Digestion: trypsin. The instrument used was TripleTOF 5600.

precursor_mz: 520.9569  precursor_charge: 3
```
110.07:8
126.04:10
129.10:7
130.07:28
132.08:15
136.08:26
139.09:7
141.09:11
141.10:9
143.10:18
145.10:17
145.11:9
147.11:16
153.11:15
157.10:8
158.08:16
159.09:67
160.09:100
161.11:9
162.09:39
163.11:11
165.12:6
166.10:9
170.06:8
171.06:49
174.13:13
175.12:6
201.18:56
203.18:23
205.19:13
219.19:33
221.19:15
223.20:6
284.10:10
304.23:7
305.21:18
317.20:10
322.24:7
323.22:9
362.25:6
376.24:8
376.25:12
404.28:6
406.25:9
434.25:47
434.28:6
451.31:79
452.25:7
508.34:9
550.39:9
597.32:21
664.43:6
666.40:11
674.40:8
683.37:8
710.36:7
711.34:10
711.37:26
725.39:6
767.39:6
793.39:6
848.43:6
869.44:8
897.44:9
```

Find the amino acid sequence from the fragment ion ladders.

The precursor ion (m/z 520.9569, charge 3+) has a neutral mass of 1559.849 Da.

With water plus a proton (19.018) as the starting point, the y ladder from the C-terminus reads:
y1 451.31: +432.29 = K(+304.21)
y2 550.39: +99.08 = V
y3 664.43: +114.04 = N
Last y -> MH+ (whole peptide): 896.43 = a gap of unknown composition

Start at 1.007 (a proton) and follow the b series from the N-terminus:
b1 434.25: +433.24 = E with the terminal +304.21
b2 597.32: +163.07 = Y
b3 711.37: +114.05 = N
b4 897.44: +186.07 = W
The whole peptide (MH+ - H2O) lies 645.41 above the last b ion, matching a gap of unknown composition

Peptide: (+304.21)-EYNWNVK(+304.21) | calculated mass: 1559.856 Da.

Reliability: 98%
Peak identities: 136.08: imm(Y), 159.09: imm(W), 305.21: intact tag, 406.25: a1, 434.25: b1, 451.31: y1, 550.39: y2, 597.32: b2, 664.43: y3, 683.37: a3, 711.37: b3, 869.44: a4, 897.44: b4